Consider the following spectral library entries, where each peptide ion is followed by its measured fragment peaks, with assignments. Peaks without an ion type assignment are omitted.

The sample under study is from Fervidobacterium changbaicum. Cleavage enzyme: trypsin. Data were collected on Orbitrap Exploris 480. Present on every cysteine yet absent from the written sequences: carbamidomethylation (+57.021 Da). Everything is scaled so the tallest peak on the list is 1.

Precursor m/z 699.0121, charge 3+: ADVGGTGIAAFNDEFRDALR
120.080,0.20 = Imm-F / 129.101,0.09 = internal VG-CO / 143.118,0.05 = internal GI-CO / 157.096,0.05 = internal VG / 159.076,0.12 = a2 / 171.112,0.07 = internal GI / 175.119,0.29 = y1 / 187.070,0.24 = b2 / 359.239,0.21 = y3 / 389.221,0.05 = y6^2
404.190,0.05 = internal AAFN / 453.743,0.07 = y7^2 / 641.811,0.11 = y10^2 / 677.333,0.24 = y11^2 / 712.847,0.58 = y12^2 / 769.391,0.16 = y13^2 / 797.902,0.40 = y14^2 / 798.402,0.45 = y14^2 isotope / 848.426,0.22 = y15^2 / 868.432,0.05 = y16-NH3^2
876.941,0.27 = y16^2 / 896.444,0.19 = y17-H2O^2 / 896.938,0.24 = y17-NH3^2 / 905.445,1.00 = y17^2 / 954.974,0.13 = y18^2 / 1004.478,0.06 = y8-NH3 / 1407.655,0.06 = y12-NH3
Assignment confidence: high, 99%

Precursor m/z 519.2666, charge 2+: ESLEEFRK
120.080,0.73 = Imm-F / 129.102,0.43 = y1-H2O / 130.086,0.19 = y1-NH3 / 147.113,0.31 = y1 / 189.087,0.20 = a2 / 199.071,0.31 = b2-H2O / 217.082,0.29 = b2 / 312.155,0.16 = b3-H2O / 345.679,0.11 = y5-H2O^2 / 411.229,0.19 = y6^2
450.284,0.42 = y3 / 454.746,0.14 = y7^2 / 510.261,0.49 = precursor-H2O^2 / 579.324,0.64 = y4 / 690.357,0.19 = y5-H2O / 708.367,1.00 = y5 / 821.452,0.38 = y6 / 908.482,0.13 = y7
Assignment confidence: high, 99%